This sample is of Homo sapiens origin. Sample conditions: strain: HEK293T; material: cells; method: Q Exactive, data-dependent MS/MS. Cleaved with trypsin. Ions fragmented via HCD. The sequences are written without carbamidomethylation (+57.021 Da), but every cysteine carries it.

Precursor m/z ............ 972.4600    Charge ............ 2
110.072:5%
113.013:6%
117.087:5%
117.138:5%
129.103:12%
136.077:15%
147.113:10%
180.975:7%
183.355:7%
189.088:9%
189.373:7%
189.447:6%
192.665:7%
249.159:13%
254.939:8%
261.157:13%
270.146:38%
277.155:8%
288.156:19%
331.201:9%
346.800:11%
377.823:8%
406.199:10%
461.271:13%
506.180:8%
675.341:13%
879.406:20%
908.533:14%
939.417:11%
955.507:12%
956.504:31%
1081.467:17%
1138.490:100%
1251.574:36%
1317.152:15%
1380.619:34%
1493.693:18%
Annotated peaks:
| m/z | ion |
|---|---|
| 129.10 | y1-H2O |
| 136.08 | immonium Y |
| 147.11 | y1 |
| 189.09 | b2 |
| 249.16 | internal YI-CO |
| 261.16 | y2 |
| 270.15 | b3-H2O |
| 277.16 | internal YI |
| 288.16 | b3 |
| 406.20 | internal YIE |
| 461.27 | y4 |
| 675.34 | b6-H2O |
| 879.41 | y8 |
| 1081.47 | y10 |
| 1138.49 | y11 |
| 1251.57 | y12 |
| 1380.62 | y13 |
| 1493.69 | y14 |
Interpretation: TSVYIELGSDSSEDTVNK (confident, 99%)
Elemental formula: C81H130N20O35
Calculated monoisotopic mass: 1942.9007 Da
Share of listed intensity explained: 68%
Bonds covered: 11 of 17
Source protein: Breast cancer type 1 susceptibility protein (BRCA1, P38398)
Location: 176-193
Protein's organism: Homo sapiens
Residues whose order the peaks leave open: T1-S2, S9-D10, S11-D14, T15-V16